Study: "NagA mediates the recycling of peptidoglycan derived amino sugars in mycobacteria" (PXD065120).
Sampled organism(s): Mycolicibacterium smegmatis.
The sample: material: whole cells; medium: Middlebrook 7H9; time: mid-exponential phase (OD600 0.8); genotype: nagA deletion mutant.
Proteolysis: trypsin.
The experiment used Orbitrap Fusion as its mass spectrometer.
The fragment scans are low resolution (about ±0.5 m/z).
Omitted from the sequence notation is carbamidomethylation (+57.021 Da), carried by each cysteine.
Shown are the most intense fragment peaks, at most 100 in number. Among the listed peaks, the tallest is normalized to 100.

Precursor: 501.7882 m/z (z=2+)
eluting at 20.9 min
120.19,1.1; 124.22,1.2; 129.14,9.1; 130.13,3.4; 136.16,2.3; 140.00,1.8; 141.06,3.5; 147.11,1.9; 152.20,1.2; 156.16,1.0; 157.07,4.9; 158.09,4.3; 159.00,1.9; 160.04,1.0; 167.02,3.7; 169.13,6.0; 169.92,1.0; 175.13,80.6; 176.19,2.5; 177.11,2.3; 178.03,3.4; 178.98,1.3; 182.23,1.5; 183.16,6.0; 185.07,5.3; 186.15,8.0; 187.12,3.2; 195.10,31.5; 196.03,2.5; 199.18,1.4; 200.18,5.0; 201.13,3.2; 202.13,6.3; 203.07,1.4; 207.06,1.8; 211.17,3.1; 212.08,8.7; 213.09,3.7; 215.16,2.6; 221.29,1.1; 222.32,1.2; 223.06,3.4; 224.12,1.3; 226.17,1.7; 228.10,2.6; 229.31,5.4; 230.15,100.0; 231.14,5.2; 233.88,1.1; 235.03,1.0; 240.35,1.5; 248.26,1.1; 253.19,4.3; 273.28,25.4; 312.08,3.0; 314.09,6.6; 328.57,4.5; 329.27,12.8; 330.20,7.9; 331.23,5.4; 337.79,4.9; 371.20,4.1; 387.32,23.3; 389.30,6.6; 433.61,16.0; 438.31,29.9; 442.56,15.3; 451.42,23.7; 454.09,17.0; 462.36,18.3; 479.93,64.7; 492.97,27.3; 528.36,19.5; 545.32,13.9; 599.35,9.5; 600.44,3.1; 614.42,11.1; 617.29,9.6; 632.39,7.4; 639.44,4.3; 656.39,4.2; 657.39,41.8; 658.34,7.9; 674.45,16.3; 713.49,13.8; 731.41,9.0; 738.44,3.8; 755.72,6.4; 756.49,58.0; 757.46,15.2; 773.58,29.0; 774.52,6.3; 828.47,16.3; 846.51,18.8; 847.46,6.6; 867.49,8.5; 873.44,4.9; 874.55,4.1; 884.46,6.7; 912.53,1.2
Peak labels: y1 at 175.13; a2 at 202.13; b2-H2O at 212.08; b2 at 230.15; y4++ at 273.28; b3 at 329.27; y2 at 331.23; y6++ at 387.32; y7++ at 451.42; precursor-H2O++ at 492.97; y4-NH3 at 528.36; y4 at 545.32; y5-H2O at 656.39; y5-NH3 at 657.39; y5-NH3 M+1 at 658.34; y5 at 674.45; y6-NH3 at 756.49; y6-NH3 M+1 at 757.46; y6 at 773.58; y6 M+1 at 774.52; b7 at 828.47
Candidates:
#1 TQVETLRR (0.99)
Modified residues: none
Molecular formula: C41H75N15O14
Organism: Mycolicibacterium smegmatis
Order not fixed by the main ion series: T5-L6